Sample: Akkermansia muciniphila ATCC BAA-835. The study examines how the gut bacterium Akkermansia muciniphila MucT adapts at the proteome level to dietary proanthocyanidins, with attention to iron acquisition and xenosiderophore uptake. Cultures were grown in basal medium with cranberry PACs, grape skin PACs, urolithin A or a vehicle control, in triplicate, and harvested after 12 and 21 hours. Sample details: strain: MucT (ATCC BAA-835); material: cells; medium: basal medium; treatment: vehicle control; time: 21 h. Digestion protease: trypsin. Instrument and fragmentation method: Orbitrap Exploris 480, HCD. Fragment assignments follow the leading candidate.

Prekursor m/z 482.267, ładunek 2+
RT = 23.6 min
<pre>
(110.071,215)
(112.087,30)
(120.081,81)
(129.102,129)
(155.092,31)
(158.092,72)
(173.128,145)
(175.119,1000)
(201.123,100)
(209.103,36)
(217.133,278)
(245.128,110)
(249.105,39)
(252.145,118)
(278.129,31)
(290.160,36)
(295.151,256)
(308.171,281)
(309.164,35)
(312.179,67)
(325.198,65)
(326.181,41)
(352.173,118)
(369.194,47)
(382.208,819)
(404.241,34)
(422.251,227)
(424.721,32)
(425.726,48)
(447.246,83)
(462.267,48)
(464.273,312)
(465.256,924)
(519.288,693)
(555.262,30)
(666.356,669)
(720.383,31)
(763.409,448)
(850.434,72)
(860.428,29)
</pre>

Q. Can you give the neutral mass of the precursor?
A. The value is 962.519 Da, the product of (m/z − 1.00728) and 2.

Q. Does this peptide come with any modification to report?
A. No, none.

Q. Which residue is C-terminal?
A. Arginine, R.

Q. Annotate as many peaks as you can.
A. y1 +R at 175.119, y4 +SVT at 462.267, y5 +G at 519.288, y6 +F at 666.356, y7 +P at 763.409, y7++ at 382.208, y8 +S at 850.434, y8++ at 425.726, b2 +LS at 201.123, y1-NH3 at 158.092, a2 at 173.128, int PF-CO at 217.133, int PF at 245.128, immonium R-NH3 at 112.087, immonium F at 120.081

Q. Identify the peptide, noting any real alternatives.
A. LSPFGSVTR
Match probability: 0.99

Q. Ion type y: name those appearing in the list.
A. y1, y4, y5, y6, y7 and y8.

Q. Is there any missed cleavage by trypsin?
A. No site was missed.